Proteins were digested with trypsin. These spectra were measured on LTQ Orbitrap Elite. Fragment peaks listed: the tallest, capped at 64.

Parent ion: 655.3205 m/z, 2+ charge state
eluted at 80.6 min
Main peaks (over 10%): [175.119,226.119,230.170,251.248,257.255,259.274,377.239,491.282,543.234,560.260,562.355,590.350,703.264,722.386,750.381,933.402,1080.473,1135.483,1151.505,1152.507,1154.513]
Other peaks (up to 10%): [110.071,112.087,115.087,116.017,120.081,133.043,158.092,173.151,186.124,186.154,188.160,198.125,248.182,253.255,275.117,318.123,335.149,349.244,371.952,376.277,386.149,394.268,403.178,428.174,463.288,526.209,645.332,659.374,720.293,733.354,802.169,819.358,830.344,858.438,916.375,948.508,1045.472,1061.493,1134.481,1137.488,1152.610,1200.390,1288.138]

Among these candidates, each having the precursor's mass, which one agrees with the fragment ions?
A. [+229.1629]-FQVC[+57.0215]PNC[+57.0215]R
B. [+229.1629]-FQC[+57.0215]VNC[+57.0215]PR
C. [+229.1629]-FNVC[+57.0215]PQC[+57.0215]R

C; [+229.1629]-FNVC[+57.0215]PQC[+57.0215]R. The number of matched b and y ions is 5 for A, 4 for B and 10 for C.

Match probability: 99%
Labelled peaks: {"175.119": "y1", "335.149": "y2", "560.260": "y4", "720.293": "y5", "819.358": "y6", "933.402": "y7", "377.239": "b1", "491.282": "b2", "590.350": "b3", "750.381": "b4", "158.092": "y1-17", "318.123": "y2-17", "543.234": "y4-17", "703.264": "y5-17", "916.375": "y7-17", "733.354": "b4-17", "349.244": "a1", "463.288": "a2", "562.355": "a3", "722.386": "a4", "386.149": "C[+57.0215]PQ internal", "112.087": "imm R-17", "120.081": "imm F", "133.043": "imm C(cam)", "230.170": "cleaved tag"}